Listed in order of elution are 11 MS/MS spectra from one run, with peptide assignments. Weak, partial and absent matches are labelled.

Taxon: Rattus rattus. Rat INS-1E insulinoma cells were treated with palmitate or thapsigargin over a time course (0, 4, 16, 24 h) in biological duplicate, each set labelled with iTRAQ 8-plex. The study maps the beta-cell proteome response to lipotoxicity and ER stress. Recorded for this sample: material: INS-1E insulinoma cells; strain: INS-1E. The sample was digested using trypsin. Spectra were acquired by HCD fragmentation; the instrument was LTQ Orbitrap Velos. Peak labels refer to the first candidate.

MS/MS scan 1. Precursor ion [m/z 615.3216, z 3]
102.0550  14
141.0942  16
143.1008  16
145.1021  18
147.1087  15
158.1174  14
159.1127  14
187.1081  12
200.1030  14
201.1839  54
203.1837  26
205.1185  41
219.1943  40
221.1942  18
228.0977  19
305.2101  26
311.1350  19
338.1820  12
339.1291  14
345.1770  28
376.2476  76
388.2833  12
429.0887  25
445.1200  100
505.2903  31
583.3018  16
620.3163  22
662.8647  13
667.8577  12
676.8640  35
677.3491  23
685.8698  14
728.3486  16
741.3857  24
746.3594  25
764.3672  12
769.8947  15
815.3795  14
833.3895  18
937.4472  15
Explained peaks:
205.1185	y2
376.2476	b1
505.2903	b2
620.3163	b3
764.3672	b5
833.3895	b6
676.8640	b8++
741.3857	b9++
769.8947	b10++
187.1081	y2-H2O
345.1770	y4-H2O
746.3594	b5-H2O
815.3795	b6-H2O
667.8577	b8-H2O++
102.0550	Imm-E
305.2101	whole tag
Sequence: [+304.2054]-AEDGSS[-18.0106]SK[+304.2054]EGTSV
How sure: low
Not ruled out: [+304.2054]-AEDGS[-18.0106]SSK[+304.2054]EGTSV - very low; [+304.2054]-AEDGSSS[-18.0106]K[+304.2054]EGTSV - very low
These differ only in where the modification sits.
From protein: Ribosome-binding protein 1 (Rrbp1, F1M853)

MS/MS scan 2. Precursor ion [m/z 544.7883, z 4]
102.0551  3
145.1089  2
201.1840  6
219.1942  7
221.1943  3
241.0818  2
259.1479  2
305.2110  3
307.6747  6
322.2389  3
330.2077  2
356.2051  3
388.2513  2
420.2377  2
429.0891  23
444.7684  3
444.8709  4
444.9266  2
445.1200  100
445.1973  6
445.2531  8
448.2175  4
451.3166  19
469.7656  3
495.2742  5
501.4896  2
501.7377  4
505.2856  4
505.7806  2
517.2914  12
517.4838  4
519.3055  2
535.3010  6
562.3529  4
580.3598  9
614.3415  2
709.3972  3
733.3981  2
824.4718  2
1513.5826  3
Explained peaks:
451.3166	y1
580.3598	y2
709.3972	y3
388.2513	b1
517.2914	b2
614.3415	b3
824.4718	b5
562.3529	y2-H2O
102.0551	Imm-E
305.2110	whole tag
Sequence: [+304.2054]-T[-18.0106]EPPLNASAGDQEEK[+304.2054]
How sure: moderate
Not ruled out: [+304.2054]-TE[-18.0106]PPLNASAGDQEEK[+304.2054] - very low
These differ only in where the modification sits.
From protein: Hypoxia up-regulated protein 1 (Hyou1, Q63617)

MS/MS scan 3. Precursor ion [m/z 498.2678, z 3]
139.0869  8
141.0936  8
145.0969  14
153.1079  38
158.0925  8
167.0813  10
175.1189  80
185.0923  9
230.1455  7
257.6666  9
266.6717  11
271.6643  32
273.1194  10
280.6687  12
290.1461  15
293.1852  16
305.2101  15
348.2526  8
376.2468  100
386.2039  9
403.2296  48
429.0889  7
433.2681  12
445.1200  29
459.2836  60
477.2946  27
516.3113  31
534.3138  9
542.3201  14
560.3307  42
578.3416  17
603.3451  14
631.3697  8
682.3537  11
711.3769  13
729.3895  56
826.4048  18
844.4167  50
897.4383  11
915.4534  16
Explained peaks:
175.1189	y1
290.1461	y2
403.2296	y3
516.3113	y4
603.3451	y5
729.3895	y7
844.4167	y8
915.4534	y9
376.2468	b1
477.2946	b2
578.3416	b3
158.0925	y1-NH3
273.1194	y2-NH3
386.2039	y3-NH3
711.3769	y7-H2O
826.4048	y8-H2O
897.4383	y9-H2O
459.2836	b2-H2O
560.3307	b3-H2O
631.3697	b4-H2O
348.2526	a1
305.2101	whole tag
Sequence: [+304.2054]-ATTADGS[-18.0106]SILDR
How sure: high
Precursor error: -1.4 ppm | Intensity explained: 72% | From protein: COP9 signalosome complex subunit 4 (Cops4, Q68FS2)

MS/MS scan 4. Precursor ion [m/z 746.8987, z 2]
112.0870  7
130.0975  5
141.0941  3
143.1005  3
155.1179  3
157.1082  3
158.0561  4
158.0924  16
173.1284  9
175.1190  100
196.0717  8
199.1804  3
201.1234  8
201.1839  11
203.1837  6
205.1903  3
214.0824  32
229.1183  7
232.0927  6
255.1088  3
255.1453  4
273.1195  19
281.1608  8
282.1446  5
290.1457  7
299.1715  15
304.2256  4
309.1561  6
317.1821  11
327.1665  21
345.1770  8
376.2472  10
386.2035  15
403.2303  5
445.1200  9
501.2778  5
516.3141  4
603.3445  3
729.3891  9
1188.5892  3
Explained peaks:
175.1190	y1
290.1457	y2
403.2303	y3
516.3141	y4
603.3445	y5
729.3891	y7
376.2472	b1
157.1082	y1-H2O
158.0924	y1-NH3
273.1195	y2-NH3
386.2035	y3-NH3
173.1284	internal-SI-CO
196.0717	internal-GS[-18.0106]S-H2O
201.1234	internal-SI
214.0824	internal-GS[-18.0106]S
229.1183	internal-LD
327.1665	internal-GS[-18.0106]SI
112.0870	Imm-R-NH3
Sequence: [+304.2054]-ATTADGS[-18.0106]SILDR
How sure: low
Not ruled out: [+304.2054]-AT[-18.0106]TADGSSILDR - very low; [+304.2054]-ATT[-18.0106]ADGSSILDR - very low; [+304.2054]-ATTAD[-18.0106]GSSILDR - very low
These differ only in where the modification sits.

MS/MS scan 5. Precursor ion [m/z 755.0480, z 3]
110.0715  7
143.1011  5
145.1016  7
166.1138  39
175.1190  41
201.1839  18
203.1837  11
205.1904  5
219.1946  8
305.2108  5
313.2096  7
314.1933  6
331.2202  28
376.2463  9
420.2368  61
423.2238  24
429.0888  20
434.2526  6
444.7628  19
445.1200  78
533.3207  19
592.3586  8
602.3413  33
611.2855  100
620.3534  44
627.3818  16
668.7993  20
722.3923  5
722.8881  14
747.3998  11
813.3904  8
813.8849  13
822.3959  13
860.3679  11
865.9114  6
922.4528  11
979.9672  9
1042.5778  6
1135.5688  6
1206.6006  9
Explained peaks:
175.1190	y1
331.2202	y2
166.1138	y2++
611.2855	y11++
668.7993	y12++
822.3959	y15++
865.9114	y16++
922.4528	y17++
420.2368	b1
533.3207	b2
620.3534	b3
1042.5778	b7
313.2096	y2-H2O
314.1933	y2-NH3
860.3679	y7-NH3
813.3904	y15-H2O++
813.8849	y15-NH3++
602.3413	b3-H2O
592.3586	a3
423.2238	internal-PPLN[+0.9840]
305.2108	whole tag
Sequence: [+304.2054]-DLSPPLN[+0.9840]GSTVSC[+57.0215]SPDRR
How sure: moderate

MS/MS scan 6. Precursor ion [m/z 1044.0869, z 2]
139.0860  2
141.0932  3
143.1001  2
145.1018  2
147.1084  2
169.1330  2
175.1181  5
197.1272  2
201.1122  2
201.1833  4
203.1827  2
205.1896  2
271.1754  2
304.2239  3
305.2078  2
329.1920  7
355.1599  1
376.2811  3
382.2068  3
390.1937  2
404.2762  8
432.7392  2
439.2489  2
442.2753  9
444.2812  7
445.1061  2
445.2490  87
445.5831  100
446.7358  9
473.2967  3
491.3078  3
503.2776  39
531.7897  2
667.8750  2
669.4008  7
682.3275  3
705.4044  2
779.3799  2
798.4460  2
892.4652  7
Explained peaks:
175.1181	y1
669.4008	y6
798.4460	y7
404.2762	b1
491.3078	b2
705.4044	b4
271.1754	y2-NH3
376.2811	a1
305.2078	whole tag
Sequence: [+304.2054]-VSVN[+0.9840]GTVVVEEPVGQLR
How sure: high
Precursor error: +0.7 ppm | Intensity explained: 10% | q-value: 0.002 | From protein: Phosphoribosylformylglycinamidine synthase (Pfas, D4AB17)

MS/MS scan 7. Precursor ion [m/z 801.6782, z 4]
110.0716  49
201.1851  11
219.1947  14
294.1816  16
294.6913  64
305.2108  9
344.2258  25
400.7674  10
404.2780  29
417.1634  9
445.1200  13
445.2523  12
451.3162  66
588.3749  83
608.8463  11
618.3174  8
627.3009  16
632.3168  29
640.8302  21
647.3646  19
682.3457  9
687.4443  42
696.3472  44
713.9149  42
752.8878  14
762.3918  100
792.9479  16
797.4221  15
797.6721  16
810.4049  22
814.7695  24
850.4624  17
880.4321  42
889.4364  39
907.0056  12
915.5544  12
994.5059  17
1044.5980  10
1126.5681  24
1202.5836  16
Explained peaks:
451.3162	y1
588.3749	y2
294.6913	y2++
687.4443	y3
344.2258	y3++
400.7674	y4++
915.5544	y5
1044.5980	y6
608.8463	y8++
713.9149	y10++
792.9479	y12++
850.4624	y13++
907.0056	y14++
814.7695	y20+++
404.2780	b1
647.3646	b3
762.3918	b4
1126.5681	b8
632.3168	b9++
696.3472	b10++
752.8878	b11++
810.4049	b12++
889.4364	b14++
994.5059	b16++
1202.5836	b20++
880.4321	b14-H2O++
797.4221	precursor-NH3++++
417.1634	internal-TAED
627.3009	internal-PLTAED
110.0716	Imm-H
305.2108	whole tag
797.6721	precursor-NH3++++ 13C
Sequence: [+304.2054]-VQDDPD[-18.0106]GLHQLDGTPLTAEDIVHK[+304.2054]
How sure: high
Precursor error: +3.7 ppm | Intensity explained: 90% | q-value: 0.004 | From protein: Secretogranin-3 (Scg3, P47868)

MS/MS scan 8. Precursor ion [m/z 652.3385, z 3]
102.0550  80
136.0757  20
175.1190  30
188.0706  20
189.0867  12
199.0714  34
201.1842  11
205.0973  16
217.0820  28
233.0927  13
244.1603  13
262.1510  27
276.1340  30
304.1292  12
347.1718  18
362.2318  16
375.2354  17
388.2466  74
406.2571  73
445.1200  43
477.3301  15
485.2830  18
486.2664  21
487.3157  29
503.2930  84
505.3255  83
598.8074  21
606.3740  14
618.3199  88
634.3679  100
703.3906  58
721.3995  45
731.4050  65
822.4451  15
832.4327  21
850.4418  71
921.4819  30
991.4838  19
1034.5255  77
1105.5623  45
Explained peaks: nothing assigned
Sequence: no confident match

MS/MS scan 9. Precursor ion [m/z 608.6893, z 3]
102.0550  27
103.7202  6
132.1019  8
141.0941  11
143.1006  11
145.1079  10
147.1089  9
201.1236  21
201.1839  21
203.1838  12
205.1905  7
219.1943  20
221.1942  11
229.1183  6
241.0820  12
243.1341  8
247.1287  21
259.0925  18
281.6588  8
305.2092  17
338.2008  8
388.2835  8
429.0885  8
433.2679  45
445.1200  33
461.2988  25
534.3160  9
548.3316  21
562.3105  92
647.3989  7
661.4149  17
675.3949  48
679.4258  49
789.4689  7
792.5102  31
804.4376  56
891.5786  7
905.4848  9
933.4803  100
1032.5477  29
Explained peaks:
1032.5477	y6
461.2988	b1
661.4149	b3
102.0550	Imm-E
305.2092	whole tag
Sequence: [+304.2054]-RISMVEELE[-18.0106]K[+304.2054]
How sure: very low
Not ruled out: [+304.2054]-RISMVE[-18.0106]ELEK[+304.2054] - very low; [+304.2054]-RISMVEE[-18.0106]LEK[+304.2054] - very low; [+304.2054]-QNVASEK[+304.2054]QRR - very low

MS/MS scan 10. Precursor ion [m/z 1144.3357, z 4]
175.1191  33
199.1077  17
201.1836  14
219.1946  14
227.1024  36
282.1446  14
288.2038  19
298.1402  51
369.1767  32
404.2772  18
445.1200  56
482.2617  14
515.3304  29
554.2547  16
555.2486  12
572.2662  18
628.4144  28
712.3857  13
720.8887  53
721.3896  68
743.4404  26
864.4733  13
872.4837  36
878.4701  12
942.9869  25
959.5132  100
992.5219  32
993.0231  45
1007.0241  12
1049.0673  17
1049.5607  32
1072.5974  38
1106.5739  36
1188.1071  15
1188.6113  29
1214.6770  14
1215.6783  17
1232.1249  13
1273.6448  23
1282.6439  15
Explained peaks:
175.1191	y1
288.2038	y2
515.3304	y4
628.4144	y5
743.4404	y6
872.4837	y7
959.5132	y8
1072.5974	y9
1214.6770	y11
720.8887	y13++
404.2772	b1
864.4733	b4
878.4701	b10++
942.9869	b11++
992.5219	b12++
1049.0673	b13++
1106.5739	b14++
1188.1071	b15++
1273.6448	b17-NH3++
199.1077	internal-TP
227.1024	internal-PE
298.1402	internal-PEA
369.1767	internal-PEAA
482.2617	internal-PEAAL
572.2662	internal-PTTNGT
721.3896	y13++ 13C
993.0231	b12++ 13C
1049.5607	b13++ 13C
1188.6113	b15++ 13C
1215.6783	y11 13C
Sequence: [+304.2054]-VW[+31.9898]ELGGC[+57.0215]ANK[+304.2054]EVLDYSTPTTNGTPEAALSEDINLIR
How sure: high
Precursor error: +0.6 ppm | Intensity explained: 84% | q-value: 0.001 | From protein: Signal recognition particle receptor subunit alpha (Srpra, Q3KRC3)

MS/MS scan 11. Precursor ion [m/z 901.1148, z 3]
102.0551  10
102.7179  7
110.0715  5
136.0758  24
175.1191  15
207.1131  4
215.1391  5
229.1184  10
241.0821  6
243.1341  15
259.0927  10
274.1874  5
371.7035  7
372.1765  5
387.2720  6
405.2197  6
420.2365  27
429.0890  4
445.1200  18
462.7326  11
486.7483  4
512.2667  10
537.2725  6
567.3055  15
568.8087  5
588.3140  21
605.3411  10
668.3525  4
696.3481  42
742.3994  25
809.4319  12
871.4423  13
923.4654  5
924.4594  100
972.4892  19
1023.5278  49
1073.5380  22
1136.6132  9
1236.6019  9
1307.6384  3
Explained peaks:
175.1191	y1
274.1874	y2
387.2720	y3
605.3411	y4
742.3994	y5
371.7035	y5++
871.4423	y6
972.4892	y7
486.7483	y7++
1073.5380	y8
537.2725	y8++
1236.6019	y9
1307.6384	y10
420.2365	b1
567.3055	b2
696.3481	b3
809.4319	b4
924.4594	b5
1023.5278	b6
1136.6132	b7
588.3140	y4-NH3
668.3525	a3
215.1391	internal-EL-CO
229.1184	internal-LD
241.0821	internal-EE-H2O
243.1341	internal-EL
259.0927	internal-EE
372.1765	internal-LEE
102.0551	Imm-E
110.0715	Imm-H
136.0758	Imm-Y
Sequence: [+304.2054]-DFELDVLEEAYTTEHW[+31.9898]LVR
How sure: high
Precursor error: -0.0 ppm | Intensity explained: 88% | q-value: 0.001 | From protein: Dolichyl-diphosphooligosaccharide--protein glycosyltransferase subunit STT3A (Stt3a, A0A8I6AND0)